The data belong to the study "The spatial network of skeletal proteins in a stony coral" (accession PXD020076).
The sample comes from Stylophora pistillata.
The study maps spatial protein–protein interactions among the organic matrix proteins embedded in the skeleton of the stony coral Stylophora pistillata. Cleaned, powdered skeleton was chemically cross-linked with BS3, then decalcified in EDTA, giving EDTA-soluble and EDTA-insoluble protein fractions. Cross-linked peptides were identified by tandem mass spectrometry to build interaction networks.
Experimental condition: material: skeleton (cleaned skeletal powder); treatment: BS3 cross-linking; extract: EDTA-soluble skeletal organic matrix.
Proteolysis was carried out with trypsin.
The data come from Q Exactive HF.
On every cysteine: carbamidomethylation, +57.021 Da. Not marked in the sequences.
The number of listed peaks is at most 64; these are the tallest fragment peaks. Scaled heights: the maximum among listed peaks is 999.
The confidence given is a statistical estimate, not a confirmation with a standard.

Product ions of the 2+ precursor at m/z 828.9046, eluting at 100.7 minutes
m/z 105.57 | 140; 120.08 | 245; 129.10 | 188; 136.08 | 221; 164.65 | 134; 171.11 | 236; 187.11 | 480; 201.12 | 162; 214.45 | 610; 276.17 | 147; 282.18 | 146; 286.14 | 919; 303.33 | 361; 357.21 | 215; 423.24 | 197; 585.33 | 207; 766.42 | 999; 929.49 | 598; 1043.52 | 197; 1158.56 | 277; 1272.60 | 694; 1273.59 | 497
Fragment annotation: 276.17 y2 +TR; 423.24 y3 +F; 766.42 y6 +PVF; 929.49 y7 +Y; 1043.52 y8 +N; 1158.56 y9 +D; 1272.60 y10 +N; 171.11 b2 +VA; 286.14 b3 +D; 120.08 F immonium; 136.08 Y immonium
ID: VADVNDNYPVFFTR
Estimated confidence: 99%
PTMs: none
Error: +0.2 ppm
Cleavages seen: 9 of 13
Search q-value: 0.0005
Precursor neutral mass: 1655.795 Da
Stretches of unproven order: V1-A2, P9-F11, T13-R14